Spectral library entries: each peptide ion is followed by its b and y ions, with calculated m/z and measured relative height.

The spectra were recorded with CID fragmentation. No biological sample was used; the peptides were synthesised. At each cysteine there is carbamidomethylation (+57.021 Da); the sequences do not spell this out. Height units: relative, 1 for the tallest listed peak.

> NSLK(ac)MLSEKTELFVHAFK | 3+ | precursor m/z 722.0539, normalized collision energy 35
243.140 : 0.020 b4^2
294.181 : 0.020 y2
301.176 : 0.030 y5^2
315.166 : 0.070 b3
365.218 : 0.040 y3
374.711 : 0.040 y6^2
431.253 : 0.040 y7^2
473.239 : 0.030 b8^2
485.272 : 0.070 b4
495.774 : 0.040 y8^2
502.277 : 0.120 y4
537.287 : 0.090 b9^2
546.298 : 0.070 y9^2
587.810 : 0.070 b10^2
601.346 : 0.210 y5
610.345 : 0.100 y10^2
616.312 : 0.120 b5
652.332 : 0.120 b11^2
674.867 : 0.100 y11^2
708.874 : 0.160 b12^2
729.396 : 0.070 b6
748.414 : 0.240 y6
774.925 : 0.300 y13^2
782.408 : 0.070 b13^2
816.428 : 0.060 b7
831.942 : 0.100 b14^2
840.445 : 0.730 y14^2
861.498 : 0.260 y7
900.472 : 0.130 b15^2
925.498 : 1.000 y15^2
935.990 : 0.110 b16^2
945.471 : 0.050 b8
982.040 : 0.370 y16^2
990.541 : 0.110 y8
1009.524 : 0.170 b17^2
1025.556 : 0.150 y17^2
1073.566 : 0.040 b9
1091.588 : 0.090 y9
1174.614 : 0.020 b10
1219.683 : 0.010 y10
1303.656 : 0.040 b11
1348.726 : 0.010 y11
1416.740 : 0.020 b12

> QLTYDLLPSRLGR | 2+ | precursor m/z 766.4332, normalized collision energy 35
343.198 : 0.083 b3
456.293 : 1.000 y8^2
621.288 : 0.083 b5
645.862 : 0.167 y11^2
685.410 : 0.333 y6
702.404 : 0.083 y12^2
734.372 : 0.333 b6
911.578 : 0.500 y8

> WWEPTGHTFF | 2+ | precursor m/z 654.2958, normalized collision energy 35
313.155 : 0.171 y2
373.166 : 0.400 b2
403.695 : 0.071 y7^2
447.698 : 0.014 b7^2
498.222 : 0.143 b8^2
502.208 : 0.371 b3
551.261 : 0.143 y4
561.256 : 0.057 y9^2
571.756 : 0.929 b9^2
599.261 : 0.057 b4
608.283 : 0.143 y5
709.330 : 0.043 y6
806.383 : 1.000 y7
894.389 : 0.043 b7
935.426 : 0.543 y8
995.437 : 0.143 b8
1121.505 : 0.043 y9
1142.505 : 0.100 b9

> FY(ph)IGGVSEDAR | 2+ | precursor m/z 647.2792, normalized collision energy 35
246.156 : 0.120 y2
361.183 : 0.060 y3
391.105 : 0.800 b2
490.226 : 0.060 y4
504.189 : 0.440 b3
561.211 : 0.120 b4
573.745 : 0.020 y10^2
577.258 : 0.650 y5
618.232 : 0.090 b5
676.326 : 0.110 y6
717.301 : 0.290 b6
733.348 : 0.200 y7
790.369 : 0.840 y8
804.333 : 0.030 b7
903.453 : 1.000 y9
933.375 : 0.030 b8
1048.402 : 0.130 b9
1119.439 : 0.020 b10
1146.483 : 0.040 y10

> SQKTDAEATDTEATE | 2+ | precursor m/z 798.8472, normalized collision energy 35
249.108 : 0.060 y2
344.193 : 0.090 b3
380.677 : 0.020 b7^2
416.196 : 0.090 b8^2
445.241 : 0.070 b4
466.720 : 0.010 b9^2
524.233 : 0.050 b10^2
550.235 : 0.120 y5
560.267 : 0.290 b5
574.757 : 0.130 b11^2
631.305 : 0.550 b6
639.278 : 0.150 b12^2
665.262 : 0.340 y6
674.797 : 0.570 b13^2
691.302 : 0.110 y13^2
725.321 : 0.280 b14^2
755.331 : 0.070 y14^2
760.347 : 1.000 b7
766.310 : 0.340 y7
831.384 : 0.630 b8
837.347 : 0.270 y8
932.432 : 0.160 b9
966.390 : 0.230 y9
1037.427 : 0.120 y10
1047.459 : 0.330 b10
1148.507 : 0.020 b11
1152.454 : 0.040 y11
1253.502 : 0.110 y12
1277.549 : 0.020 b12
1348.586 : 0.530 b13
1381.597 : 0.180 y13

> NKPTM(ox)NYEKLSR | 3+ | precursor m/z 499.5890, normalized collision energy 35
170.603 : 0.011 b3^2
175.119 : 0.101 y1
243.145 : 0.090 b2
252.169 : 0.022 y4^2
262.151 : 0.449 y2
316.690 : 0.022 y5^2
340.198 : 0.022 b3
375.235 : 1.000 y3
398.222 : 0.045 y6^2
433.197 : 0.034 b7^2
441.246 : 0.056 b4
455.243 : 0.562 y7^2
503.330 : 0.022 y4
528.761 : 0.022 y8^2
561.766 : 0.494 b9^2
579.285 : 0.034 y9^2
588.281 : 0.292 b5
618.308 : 0.607 b10^2
627.811 : 0.213 y10^2
632.373 : 0.034 y5
661.824 : 0.101 b11^2
691.858 : 0.146 y11^2
909.479 : 0.022 y7
994.430 : 0.022 b8